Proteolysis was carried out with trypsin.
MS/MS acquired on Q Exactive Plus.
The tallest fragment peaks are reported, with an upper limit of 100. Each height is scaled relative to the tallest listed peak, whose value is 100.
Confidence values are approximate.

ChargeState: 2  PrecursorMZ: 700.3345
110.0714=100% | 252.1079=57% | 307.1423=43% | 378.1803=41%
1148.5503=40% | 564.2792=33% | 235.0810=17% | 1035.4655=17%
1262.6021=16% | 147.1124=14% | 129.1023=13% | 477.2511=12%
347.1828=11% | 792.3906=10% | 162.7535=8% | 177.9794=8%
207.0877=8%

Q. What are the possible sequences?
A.
1. HNLGGEEVSVAC[+57.0215]K | 0.99

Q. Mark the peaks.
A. 110.0714 = Imm-H; 252.1079 = b2; 307.1423 = y2; 378.1803 = y3; 1148.5503 = y11; 564.2792 = y5; 235.0810 = b2-NH3; 1035.4655 = y10; 1262.6021 = y12; 147.1124 = y1; 129.1023 = y1-H2O; 477.2511 = y4; 347.1828 = b3-H2O; 792.3906 = y7

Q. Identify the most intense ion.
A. Ion Imm-H is the peak at m/z 110.0714: the immonium ion of histidine.

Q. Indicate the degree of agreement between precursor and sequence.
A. Calculation gives m/z 700.3354, hence an error of -1.2 ppm.

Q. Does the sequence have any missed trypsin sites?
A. No site was missed.